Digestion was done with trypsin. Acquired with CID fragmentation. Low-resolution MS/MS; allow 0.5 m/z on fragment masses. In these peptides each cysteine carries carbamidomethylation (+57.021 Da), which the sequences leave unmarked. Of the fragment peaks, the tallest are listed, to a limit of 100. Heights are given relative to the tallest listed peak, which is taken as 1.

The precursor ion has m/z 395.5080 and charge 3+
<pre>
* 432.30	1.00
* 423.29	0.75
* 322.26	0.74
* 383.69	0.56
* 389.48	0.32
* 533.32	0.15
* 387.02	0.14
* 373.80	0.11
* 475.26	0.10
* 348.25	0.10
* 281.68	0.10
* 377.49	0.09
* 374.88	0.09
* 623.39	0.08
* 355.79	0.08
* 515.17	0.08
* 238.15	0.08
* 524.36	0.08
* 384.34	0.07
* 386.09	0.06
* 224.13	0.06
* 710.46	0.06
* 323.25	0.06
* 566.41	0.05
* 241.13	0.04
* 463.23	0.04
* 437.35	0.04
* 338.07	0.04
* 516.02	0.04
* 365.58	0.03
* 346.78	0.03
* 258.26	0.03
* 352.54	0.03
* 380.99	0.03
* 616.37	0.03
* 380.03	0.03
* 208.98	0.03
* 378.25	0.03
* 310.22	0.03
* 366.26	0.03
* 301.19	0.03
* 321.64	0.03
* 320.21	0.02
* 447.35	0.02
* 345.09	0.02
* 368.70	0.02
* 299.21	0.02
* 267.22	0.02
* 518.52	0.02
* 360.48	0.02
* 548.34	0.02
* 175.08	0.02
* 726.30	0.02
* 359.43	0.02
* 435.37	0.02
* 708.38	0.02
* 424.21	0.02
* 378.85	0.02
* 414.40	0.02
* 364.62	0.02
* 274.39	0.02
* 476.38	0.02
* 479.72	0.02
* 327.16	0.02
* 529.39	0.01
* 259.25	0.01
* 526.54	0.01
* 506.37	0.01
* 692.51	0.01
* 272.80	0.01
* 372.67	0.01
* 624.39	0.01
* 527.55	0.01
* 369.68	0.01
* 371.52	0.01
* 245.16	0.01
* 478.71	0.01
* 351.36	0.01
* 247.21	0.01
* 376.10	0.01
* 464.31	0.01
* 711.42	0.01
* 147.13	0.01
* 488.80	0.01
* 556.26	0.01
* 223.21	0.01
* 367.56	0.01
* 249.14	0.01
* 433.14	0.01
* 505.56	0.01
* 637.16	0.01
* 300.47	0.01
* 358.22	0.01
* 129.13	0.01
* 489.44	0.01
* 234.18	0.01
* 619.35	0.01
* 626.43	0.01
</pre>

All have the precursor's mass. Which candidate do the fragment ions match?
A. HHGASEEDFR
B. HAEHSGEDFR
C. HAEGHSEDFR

B.

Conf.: 99%
Assignments: 322.26 y2, 437.35 y3, 566.41 y4, 623.39 y5, 710.46 y6, 355.79 y6++, 524.36 y9++, 475.26 b4, 238.15 b4++, 281.68 b5++, 432.30 b8++, 320.21 b3-H2O, 423.29 b8-H2O++, 389.48 p-H2O+++, 476.38 b4 13C, 624.39 y5 13C, 711.42 y6 13C